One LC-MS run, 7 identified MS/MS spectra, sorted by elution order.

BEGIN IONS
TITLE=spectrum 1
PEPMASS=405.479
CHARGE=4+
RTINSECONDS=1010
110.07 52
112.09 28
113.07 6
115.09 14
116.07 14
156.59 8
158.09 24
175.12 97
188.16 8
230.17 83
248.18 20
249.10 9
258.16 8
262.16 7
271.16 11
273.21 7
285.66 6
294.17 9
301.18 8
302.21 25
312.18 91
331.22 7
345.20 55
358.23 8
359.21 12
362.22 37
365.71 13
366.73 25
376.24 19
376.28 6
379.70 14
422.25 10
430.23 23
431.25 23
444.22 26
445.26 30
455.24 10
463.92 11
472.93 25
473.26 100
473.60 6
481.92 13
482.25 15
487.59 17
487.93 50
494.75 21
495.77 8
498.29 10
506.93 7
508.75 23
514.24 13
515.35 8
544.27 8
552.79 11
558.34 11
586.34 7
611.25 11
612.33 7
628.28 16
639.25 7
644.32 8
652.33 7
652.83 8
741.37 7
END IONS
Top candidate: [TMT6plex]-ERNEEEAK[TMT6plex]R 0.99
Monoisotopic mass: 1617.8840 Da
Organism: Homo sapiens
Annotation:
m/z 175.12: y1
m/z 302.21: y3 2+
m/z 366.73: y4 2+
m/z 431.25: y5 2+
m/z 495.77: y6 2+
m/z 552.79: y7 2+
m/z 359.21: b1
m/z 258.16: b2 2+
m/z 379.70: b4 2+
m/z 444.22: b5 2+
m/z 508.75: b6 2+
m/z 158.09: y1-NH3
m/z 515.35: y2-NH3
m/z 422.25: y5-H2O 2+
m/z 498.29: b2-NH3
m/z 612.33: b3-NH3
m/z 741.37: b4-NH3
m/z 331.22: a1
m/z 558.34: EAK[TMT6plex] internal
m/z 112.09: R-NH3 immonium
m/z 230.17: intact tag

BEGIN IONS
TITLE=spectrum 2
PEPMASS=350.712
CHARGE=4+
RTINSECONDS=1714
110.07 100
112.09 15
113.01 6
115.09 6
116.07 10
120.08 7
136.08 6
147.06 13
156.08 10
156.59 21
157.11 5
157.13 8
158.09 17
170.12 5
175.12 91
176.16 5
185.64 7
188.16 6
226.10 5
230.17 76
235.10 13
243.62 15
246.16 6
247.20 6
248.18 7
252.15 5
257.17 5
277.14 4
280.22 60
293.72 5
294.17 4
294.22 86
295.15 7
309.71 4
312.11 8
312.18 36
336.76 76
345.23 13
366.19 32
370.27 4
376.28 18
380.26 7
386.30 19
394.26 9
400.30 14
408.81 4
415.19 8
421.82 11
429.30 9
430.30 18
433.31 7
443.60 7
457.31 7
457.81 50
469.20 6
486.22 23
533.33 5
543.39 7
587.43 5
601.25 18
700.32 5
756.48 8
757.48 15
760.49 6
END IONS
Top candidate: [+229.1629]-K[+229.1629]LVDC[+71.0371]HR 0.90
Organism: Homo sapiens
Annotation:
m/z 175.12: y1
m/z 312.18: y2
m/z 156.59: y2 2+
m/z 486.22: y3
m/z 243.62: y3 2+
m/z 601.25: y4
m/z 700.32: y5
m/z 587.43: b1
m/z 294.22: b1 2+
m/z 400.30: b3 2+
m/z 457.81: b4 2+
m/z 157.11: y1-H2O
m/z 158.09: y1-NH3
m/z 295.15: y2-NH3
m/z 469.20: y3-NH3
m/z 235.10: y3-NH3 2+
m/z 312.11: C[+71.0371]H internal
m/z 110.07: H immonium
m/z 112.09: R-NH3 immonium
m/z 230.17: intact tag

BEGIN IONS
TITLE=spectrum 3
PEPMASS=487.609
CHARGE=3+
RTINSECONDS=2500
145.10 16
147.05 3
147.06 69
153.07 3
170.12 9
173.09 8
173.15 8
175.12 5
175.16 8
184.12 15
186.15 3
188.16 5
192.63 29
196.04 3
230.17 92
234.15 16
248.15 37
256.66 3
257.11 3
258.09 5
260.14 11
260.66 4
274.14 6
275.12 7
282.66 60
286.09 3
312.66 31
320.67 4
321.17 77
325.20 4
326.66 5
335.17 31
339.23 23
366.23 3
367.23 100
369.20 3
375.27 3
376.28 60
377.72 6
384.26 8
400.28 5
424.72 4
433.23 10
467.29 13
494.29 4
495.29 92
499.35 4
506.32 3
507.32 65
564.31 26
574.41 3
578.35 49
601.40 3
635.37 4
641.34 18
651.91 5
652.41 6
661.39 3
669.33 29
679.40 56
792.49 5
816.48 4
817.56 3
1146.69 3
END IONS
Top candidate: [+229.1629]-HQC[+71.0371]ITAMK[+229.1629] 0.90
Organism: Homo sapiens
Annotation:
m/z 376.28: y1
m/z 507.32: y2
m/z 578.35: y3
m/z 679.40: y4
m/z 792.49: y5
m/z 367.23: b1
m/z 184.12: b1 2+
m/z 495.29: b2
m/z 248.15: b2 2+
m/z 669.33: b3
m/z 335.17: b3 2+
m/z 661.39: y4-H2O
m/z 326.66: b3-NH3 2+
m/z 433.23: b5-H2O 2+
m/z 339.23: a1
m/z 467.29: a2
m/z 641.34: a3
m/z 145.10: TA-CO internal
m/z 173.09: TA internal
m/z 230.17: intact tag

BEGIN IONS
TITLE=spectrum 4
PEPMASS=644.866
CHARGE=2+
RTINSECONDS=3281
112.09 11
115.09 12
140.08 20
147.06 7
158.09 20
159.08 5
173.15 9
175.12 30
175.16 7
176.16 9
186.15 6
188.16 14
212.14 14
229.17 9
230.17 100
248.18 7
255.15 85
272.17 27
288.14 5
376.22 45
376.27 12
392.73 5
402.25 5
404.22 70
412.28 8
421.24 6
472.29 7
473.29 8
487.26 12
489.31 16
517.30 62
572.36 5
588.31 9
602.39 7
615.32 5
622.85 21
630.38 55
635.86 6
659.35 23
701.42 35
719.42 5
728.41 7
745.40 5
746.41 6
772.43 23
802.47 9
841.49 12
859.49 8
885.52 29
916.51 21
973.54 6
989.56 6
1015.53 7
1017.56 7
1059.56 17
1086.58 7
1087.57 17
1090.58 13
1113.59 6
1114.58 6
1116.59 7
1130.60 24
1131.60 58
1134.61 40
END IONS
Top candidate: [+229.1629]-C[+71.0371]LIATGGTPR 0.90
Organism: Homo sapiens
Annotation:
m/z 175.12: y1
m/z 272.17: y2
m/z 487.26: y5
m/z 588.31: y6
m/z 659.35: y7
m/z 772.43: y8
m/z 885.52: y9
m/z 404.22: b1
m/z 517.30: b2
m/z 630.38: b3
m/z 701.42: b4
m/z 802.47: b5
m/z 859.49: b6
m/z 916.51: b7
m/z 1017.56: b8
m/z 158.09: y1-NH3
m/z 255.15: y2-NH3
m/z 841.49: b6-H2O
m/z 376.22: a1
m/z 489.31: a2
m/z 602.39: a3
m/z 989.56: a8
m/z 635.86: parent-H2O 2+
m/z 159.08: TG internal
m/z 112.09: R-NH3 immonium
m/z 230.17: intact tag

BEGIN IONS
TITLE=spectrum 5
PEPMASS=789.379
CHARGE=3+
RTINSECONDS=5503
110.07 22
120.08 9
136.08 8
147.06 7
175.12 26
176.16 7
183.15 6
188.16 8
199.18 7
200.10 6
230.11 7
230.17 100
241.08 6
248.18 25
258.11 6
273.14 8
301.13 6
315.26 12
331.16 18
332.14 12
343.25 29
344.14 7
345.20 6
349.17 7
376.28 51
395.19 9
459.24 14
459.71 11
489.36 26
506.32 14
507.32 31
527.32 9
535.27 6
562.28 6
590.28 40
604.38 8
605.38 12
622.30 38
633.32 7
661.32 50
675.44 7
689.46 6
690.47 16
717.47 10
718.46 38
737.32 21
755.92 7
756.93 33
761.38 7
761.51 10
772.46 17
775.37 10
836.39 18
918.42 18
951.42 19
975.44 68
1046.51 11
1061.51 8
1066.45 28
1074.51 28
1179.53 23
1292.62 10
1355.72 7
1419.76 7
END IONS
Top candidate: [+229.1629]-DNMAQEGVILDDVDSSVC[+71.0371]R 0.90
Organism: Homo sapiens
Annotation:
m/z 175.12: y1
m/z 349.17: y2
m/z 535.27: y4
m/z 622.30: y5
m/z 737.32: y6
m/z 836.39: y7
m/z 951.42: y8
m/z 1066.45: y9
m/z 1179.53: y10
m/z 1292.62: y11
m/z 345.20: b1
m/z 459.24: b2
m/z 590.28: b3
m/z 661.32: b4
m/z 918.42: b6
m/z 975.44: b7
m/z 1074.51: b8
m/z 332.14: y2-NH3
m/z 562.28: a3
m/z 633.32: a4
m/z 1046.51: a8
m/z 344.14: LDD internal
m/z 230.17: intact tag

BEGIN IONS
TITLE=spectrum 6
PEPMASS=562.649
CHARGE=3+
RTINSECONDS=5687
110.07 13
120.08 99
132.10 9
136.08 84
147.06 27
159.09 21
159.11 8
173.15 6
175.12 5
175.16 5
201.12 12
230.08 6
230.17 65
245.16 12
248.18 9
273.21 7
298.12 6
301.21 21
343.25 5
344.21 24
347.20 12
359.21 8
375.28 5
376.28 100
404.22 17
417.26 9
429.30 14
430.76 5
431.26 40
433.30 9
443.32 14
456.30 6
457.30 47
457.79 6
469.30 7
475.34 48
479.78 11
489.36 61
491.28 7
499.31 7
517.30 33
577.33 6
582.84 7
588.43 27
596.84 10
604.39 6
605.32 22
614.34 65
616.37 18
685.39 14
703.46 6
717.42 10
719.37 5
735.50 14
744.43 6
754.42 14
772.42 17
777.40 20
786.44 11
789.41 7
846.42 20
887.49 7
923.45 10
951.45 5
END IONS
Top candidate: [+229.1629]-APTDYC[+71.0371]FVLK[+229.1629] 0.90
Organism: Homo sapiens
Annotation:
m/z 376.28: y1
m/z 489.36: y2
m/z 588.43: y3
m/z 735.50: y4
m/z 301.21: b1
m/z 499.31: b3
m/z 614.34: b4
m/z 777.40: b5
m/z 951.45: b6
m/z 273.21: a1
m/z 923.45: a6
m/z 120.08: F immonium
m/z 136.08: Y immonium
m/z 230.17: intact tag

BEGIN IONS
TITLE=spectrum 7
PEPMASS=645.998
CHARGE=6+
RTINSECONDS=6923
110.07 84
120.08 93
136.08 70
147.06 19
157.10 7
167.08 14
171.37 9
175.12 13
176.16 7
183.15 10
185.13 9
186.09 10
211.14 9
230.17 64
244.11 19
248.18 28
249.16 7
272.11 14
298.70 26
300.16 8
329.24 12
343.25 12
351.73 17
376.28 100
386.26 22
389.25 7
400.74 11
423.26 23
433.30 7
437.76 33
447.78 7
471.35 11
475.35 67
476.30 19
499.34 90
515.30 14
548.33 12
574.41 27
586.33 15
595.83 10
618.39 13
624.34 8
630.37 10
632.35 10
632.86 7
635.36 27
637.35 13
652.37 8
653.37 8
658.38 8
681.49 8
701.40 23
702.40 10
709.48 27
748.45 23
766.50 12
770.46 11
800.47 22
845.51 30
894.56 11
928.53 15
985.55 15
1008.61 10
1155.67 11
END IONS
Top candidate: [+229.1629]-VGLPIGQGGFGC[+71.0371]IYLADMNSSESVGSDAPC[+71.0371]VVK[+229.1629] 0.90
Organism: Homo sapiens
Annotation:
m/z 376.28: y1
m/z 475.35: y2
m/z 574.41: y3
m/z 845.51: y5
m/z 423.26: y5 2+
m/z 329.24: b1
m/z 386.26: b2
m/z 499.34: b3
m/z 709.48: b5
m/z 766.50: b6
m/z 894.56: b7
m/z 1008.61: b9
m/z 1155.67: b10
m/z 471.35: a3
m/z 681.49: a5
m/z 157.10: VG internal
m/z 183.15: LP-CO internal
m/z 185.13: LA internal
m/z 186.09: GQ internal
m/z 211.14: LP internal
m/z 244.11: PC[+71.0371]-CO internal
m/z 272.11: PC[+71.0371] internal
m/z 300.16: LAD internal
m/z 120.08: F immonium
m/z 136.08: Y immonium
m/z 230.17: intact tag
Probably co-isolated: [TMT6plex]-VAETAVQLFISGDK[TMT6plex] (3+), giving y3 548.33, b4 630.37, y4 635.36, b5 701.40, b6 800.47, b7 928.53

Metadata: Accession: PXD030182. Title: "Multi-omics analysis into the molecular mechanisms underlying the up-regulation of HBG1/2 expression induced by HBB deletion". Species sampled: Homo sapiens. Sample details: strain: HUDEP2; material: cells; mixed conditions: wild type and HBB knockout. Protease for the digest: trypsin. Recorded with HCD fragmentation (instrument: LTQ Orbitrap).